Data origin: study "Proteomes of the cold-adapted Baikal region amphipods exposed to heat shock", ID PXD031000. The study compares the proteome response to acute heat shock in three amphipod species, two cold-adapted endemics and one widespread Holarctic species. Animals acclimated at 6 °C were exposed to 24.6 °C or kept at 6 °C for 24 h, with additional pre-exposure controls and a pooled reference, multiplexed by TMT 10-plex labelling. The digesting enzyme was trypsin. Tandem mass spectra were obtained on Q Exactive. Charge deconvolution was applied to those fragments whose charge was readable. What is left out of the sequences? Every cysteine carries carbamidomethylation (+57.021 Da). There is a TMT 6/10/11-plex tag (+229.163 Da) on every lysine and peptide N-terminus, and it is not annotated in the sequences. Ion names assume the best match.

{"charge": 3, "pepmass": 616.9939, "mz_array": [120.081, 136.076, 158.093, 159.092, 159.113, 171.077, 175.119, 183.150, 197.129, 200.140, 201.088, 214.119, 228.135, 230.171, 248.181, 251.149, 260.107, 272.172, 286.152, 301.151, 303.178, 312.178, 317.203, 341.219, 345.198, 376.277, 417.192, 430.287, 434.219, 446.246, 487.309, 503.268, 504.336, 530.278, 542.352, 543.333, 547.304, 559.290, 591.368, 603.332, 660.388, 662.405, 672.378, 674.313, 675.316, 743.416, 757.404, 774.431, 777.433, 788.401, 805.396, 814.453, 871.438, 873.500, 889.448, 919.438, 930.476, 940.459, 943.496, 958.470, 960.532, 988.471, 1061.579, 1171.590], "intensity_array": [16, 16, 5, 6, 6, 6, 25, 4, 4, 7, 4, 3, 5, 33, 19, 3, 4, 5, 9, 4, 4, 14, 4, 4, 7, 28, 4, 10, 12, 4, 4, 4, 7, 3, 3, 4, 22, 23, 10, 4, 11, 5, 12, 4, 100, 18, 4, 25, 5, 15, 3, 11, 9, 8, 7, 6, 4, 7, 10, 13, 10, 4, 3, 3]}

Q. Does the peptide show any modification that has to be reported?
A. No.

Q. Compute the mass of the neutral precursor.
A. From (m/z − 1.00728) × 3 we get 1847.960 Da.

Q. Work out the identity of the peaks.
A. 175.119 y1 +R, 303.178 y2 +Q, 434.219 y3 +M, 547.304 y4 +L, 660.388 y5 +I, 774.431 y6 +N, 873.500 y7 +V, 960.532 y8 +S, 1061.579 y9 +T, 345.198 b1 +D, 446.246 b2 +T, 503.268 b3 +G, 675.316 b5 +GD, 788.401 b6 +L, 889.448 b7 +T, 158.093 y1-NH3, 286.152 y2-NH3, 417.192 y3-NH3, 530.278 y4-NH3, 757.404 y6-NH3, 943.496 y8-NH3, 871.438 b7-H2O, 958.470 b8-H2O, 1171.590 b10-H2O, 317.203 a1, 200.140 int NI-CO, 214.119 int VN, 228.135 int NI, 260.107 int MQ, 301.151 int SVN, 341.219 int NIL, 230.171 tag ion

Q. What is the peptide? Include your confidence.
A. {"DTGGDLTSVNILMQR": "confident"}

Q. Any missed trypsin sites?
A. Zero missed sites.

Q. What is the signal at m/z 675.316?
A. That's b5 at m/z 675.316, in other words the first 5 residues (DTGGD), charge 1+.

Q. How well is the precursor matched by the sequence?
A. Theoretical m/z 616.9944; mass error -0.8 ppm.